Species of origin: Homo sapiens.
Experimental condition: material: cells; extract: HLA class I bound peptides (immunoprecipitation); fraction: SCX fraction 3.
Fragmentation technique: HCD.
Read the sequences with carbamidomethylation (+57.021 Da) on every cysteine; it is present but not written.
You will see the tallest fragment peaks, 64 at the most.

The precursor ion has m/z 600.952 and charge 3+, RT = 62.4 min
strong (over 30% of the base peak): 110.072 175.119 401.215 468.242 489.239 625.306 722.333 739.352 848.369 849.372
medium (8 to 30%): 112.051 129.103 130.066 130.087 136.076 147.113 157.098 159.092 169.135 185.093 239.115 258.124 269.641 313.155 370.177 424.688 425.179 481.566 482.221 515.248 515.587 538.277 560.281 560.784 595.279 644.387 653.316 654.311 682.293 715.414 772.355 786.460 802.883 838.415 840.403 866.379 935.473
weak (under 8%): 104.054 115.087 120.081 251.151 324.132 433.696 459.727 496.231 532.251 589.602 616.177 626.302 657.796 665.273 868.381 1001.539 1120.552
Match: WATHGEPSPVNSHPQ(deam)R [0.99]
Modifications: deamidation on Q15 | Elemental formula: C78H113N25O25 | Theoretical neutral mass: 1799.8339 Da | Explained intensity: 72% | Source protein: Glutamine--fructose-6-phosphate aminotransferase [isomerizing] 1 (GFPT1, Q06210) | Protein's organism: Homo sapiens
Fragment assignments:
175.119  y1
401.215  y3
538.277  y4
269.641  y4²⁺
625.306  y5
313.155  y5²⁺
739.352  y6
370.177  y6²⁺
838.415  y7
935.473  y8
468.242  y8²⁺
560.281  y10²⁺
653.316  y12²⁺
481.566  y13³⁺
515.248  y14³⁺
258.124  b2
496.231  b4
682.293  b6
866.379  b8
433.696  b8²⁺
482.221  b9²⁺
722.333  y6-NH3
459.727  y8-NH3²⁺
848.369  b8-H2O
424.688  b8-H2O²⁺
595.279  precursor-NH3³⁺
157.098  internal PS-CO
185.093  internal PS
239.115  internal TH
324.132  internal HGE
425.179  internal THGE
110.072  immonium H
159.092  immonium W
849.372  b8-H2O+i